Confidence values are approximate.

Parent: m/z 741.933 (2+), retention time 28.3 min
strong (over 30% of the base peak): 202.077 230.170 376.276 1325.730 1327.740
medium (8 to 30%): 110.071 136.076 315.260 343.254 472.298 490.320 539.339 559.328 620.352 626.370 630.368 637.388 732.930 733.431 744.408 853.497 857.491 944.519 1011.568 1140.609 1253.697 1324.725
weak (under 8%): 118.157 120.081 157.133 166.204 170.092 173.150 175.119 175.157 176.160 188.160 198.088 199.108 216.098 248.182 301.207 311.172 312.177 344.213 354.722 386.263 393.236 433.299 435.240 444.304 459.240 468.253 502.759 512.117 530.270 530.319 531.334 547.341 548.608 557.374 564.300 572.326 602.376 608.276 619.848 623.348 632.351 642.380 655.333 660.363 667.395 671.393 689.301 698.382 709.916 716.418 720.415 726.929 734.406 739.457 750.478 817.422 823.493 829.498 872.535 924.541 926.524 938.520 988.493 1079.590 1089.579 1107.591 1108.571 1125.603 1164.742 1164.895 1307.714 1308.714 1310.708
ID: [TMT6plex]-LESANLSYK[TMT6plex] [very high, 99%]
Monoisotopic mass: 1481.8495 Da | Intensity explained: 48% | Bonds covered: 8 of 8 | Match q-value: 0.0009
Ions assigned: y1 (376.276); y2 (539.339); y3 (626.370); y4 (739.457); y5 (853.497); y6 (924.541); y7 (1011.568); y8 (1140.609); b1 (343.254); b2 (472.298); b3 (559.328); b4 (630.368); b5 (744.408); b6 (857.491); b7 (944.519); b8 (1107.591); b8-H2O (1089.579); a1 (315.260); a2 (444.304); a3 (531.334); a5 (716.418); a6 (829.498); a8 (1079.590); precursor-H2O++ (732.930); immonium Y (136.076); intact tag (230.170); precursor-H2O++ M+1 (733.431)

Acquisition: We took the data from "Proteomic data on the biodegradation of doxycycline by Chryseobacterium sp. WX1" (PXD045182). The sample was sourced from Chryseobacterium sp. P567. Conditions of this sample: strain: WX1; material: cells; time: 24 h; medium: doxycycline degradation medium. The proteins had been digested by trypsin. The instrument in this experiment was Orbitrap Exploris 480; ions were fragmented by HCD.